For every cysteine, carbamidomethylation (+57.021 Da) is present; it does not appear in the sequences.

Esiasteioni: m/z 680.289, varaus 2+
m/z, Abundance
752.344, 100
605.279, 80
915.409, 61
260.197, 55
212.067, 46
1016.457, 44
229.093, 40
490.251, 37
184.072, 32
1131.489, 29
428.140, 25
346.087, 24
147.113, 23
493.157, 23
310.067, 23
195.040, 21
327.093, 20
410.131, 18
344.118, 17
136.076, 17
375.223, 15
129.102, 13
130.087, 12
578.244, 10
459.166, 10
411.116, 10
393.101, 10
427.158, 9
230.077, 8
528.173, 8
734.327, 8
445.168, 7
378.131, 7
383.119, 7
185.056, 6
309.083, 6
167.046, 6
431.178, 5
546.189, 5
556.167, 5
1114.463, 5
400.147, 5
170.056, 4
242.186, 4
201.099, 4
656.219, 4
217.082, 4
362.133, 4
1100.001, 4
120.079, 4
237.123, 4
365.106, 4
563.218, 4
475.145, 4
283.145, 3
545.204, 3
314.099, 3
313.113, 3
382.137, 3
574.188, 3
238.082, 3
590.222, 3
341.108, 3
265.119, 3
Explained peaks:
m/z 752.344: y6
m/z 605.279: y5
m/z 915.409: y7
m/z 260.197: y2
m/z 212.067: b2-NH3
m/z 1016.457: y8
m/z 229.093: b2
m/z 490.251: y4
m/z 1131.489: y9
m/z 428.140: b4-NH3
m/z 346.087: int N[Deamidated]DD
m/z 147.113: y1
m/z 493.157: int FN[Deamidated]DD
m/z 327.093: b3-NH3
m/z 344.118: b3
m/z 136.076: imm(Y)
m/z 375.223: y3
m/z 129.102: y1-H2O
m/z 130.087: y1-NH3
m/z 427.158: b4-H2O
m/z 230.077: int ND
m/z 445.168: b4
m/z 378.131: int FN[Deamidated]D
m/z 1114.463: y9-NH3
m/z 242.186: y2-H2O
m/z 201.099: a2
m/z 217.082: int DT
m/z 120.079: imm(F)
m/z 237.123: int TY-CO
m/z 590.222: b5-H2O
m/z 265.119: int TY
Best hit: NNDTYFN[Deamidated]DDIK - 0.99
Share of listed intensity explained: 75% | Bonds covered: 9 of 10 | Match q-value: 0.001 | From protein: Merozoite surface protein 1 (MSP1, Q8I0U8) | Location: 1009-1019 | Organism: Plasmodium falciparum | Residues whose order the peaks leave open: none

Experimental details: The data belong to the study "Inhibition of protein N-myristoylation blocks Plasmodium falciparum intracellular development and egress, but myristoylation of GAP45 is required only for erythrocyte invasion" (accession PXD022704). The specimen is from Plasmodium falciparum 3D7. Recorded for this sample: strain: 3D7; material: schizont-stage parasites (saponin-lysed infected erythrocytes); treatment: vehicle (DMSO); time: 11 hours labelling, 34 to 45 hours post-invasion; medium: RPMI 1640 with Albumax II; extract: YnMyr-labelled proteins, neutravidin enriched. Digestion protease: trypsin. Instrument: Q Exactive.